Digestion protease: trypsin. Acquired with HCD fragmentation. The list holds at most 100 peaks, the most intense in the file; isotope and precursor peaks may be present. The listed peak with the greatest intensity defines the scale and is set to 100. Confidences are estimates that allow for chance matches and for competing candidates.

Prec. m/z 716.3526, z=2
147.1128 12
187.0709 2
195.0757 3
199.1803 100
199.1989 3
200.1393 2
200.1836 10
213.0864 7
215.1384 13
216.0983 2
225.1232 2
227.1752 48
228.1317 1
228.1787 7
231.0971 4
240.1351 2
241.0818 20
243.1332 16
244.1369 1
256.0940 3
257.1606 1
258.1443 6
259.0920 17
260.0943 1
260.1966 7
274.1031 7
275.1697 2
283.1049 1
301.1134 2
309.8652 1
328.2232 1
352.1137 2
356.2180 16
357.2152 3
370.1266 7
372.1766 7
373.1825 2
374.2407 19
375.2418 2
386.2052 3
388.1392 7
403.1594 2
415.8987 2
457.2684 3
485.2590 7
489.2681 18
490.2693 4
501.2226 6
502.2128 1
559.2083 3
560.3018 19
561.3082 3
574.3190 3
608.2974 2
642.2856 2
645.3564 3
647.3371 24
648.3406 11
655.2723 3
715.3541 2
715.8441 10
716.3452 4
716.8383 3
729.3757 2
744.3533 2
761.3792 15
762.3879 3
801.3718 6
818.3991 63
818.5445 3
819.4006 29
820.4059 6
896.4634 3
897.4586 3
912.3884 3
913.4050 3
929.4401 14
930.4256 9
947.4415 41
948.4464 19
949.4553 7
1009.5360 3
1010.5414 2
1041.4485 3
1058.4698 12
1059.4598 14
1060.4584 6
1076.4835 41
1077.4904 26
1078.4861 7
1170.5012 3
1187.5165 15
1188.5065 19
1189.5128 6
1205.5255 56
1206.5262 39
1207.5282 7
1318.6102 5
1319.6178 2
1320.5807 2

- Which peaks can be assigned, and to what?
  y1+ at 147.11, int EG at 187.07, a2+ at 199.18, int NL-CO at 200.14, a2+ isotope at 200.18, int LE-CO at 215.14, int LE-H2O at 225.12, b2+ at 227.18, int NL at 228.13, b2+ isotope at 228.18, int EE-CO at 231.10, int EE-H2O at 241.08, int LE at 243.13, int LE isotope at 244.14, int SAD-H2O at 256.09, int EE at 259.09, int EE isotope at 260.09, y2+ at 260.20, int SAD at 274.10, int EGN-H2O at 283.10, int EGN at 301.11, a3+ at 328.22, b3+ at 356.22, y3-NH3+ at 357.22, int LEE at 372.18, int LEE isotope at 373.18, y3+ at 374.24, y3+ isotope at 375.24, a4+ at 457.27, b4+ at 485.26, y4+ at 489.27, y4+ isotope at 490.27, int LEEE at 501.22, y5+ at 560.30, y5+ isotope at 561.31, y6+ at 647.34, y6+ isotope at 648.34, y7-NH3+ at 744.35, y7+ at 761.38, y7+ isotope at 762.39, y8-NH3+ at 801.37, y8+ at 818.40, y8+ isotope at 819.40, y8+ 2nd isotope at 820.41, y9-H2O+ at 929.44, y9+ at 947.44, y9+ isotope at 948.45, y9+ 2nd isotope at 949.46, b10+ at 1058.47, y10-NH3+ at 1059.46, y10-NH3+ isotope at 1060.46, y10+ at 1076.48, y10+ isotope at 1077.49, y10+ 2nd isotope at 1078.49, y11-H2O+ at 1187.52, y11-NH3+ at 1188.51, y11-NH3+ isotope at 1189.51, y11+ at 1205.53, y11+ isotope at 1206.53, y11+ 2nd isotope at 1207.53, y12+ at 1318.61, y12+ isotope at 1319.62

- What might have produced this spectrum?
    LLEEEGNSADNLK 99%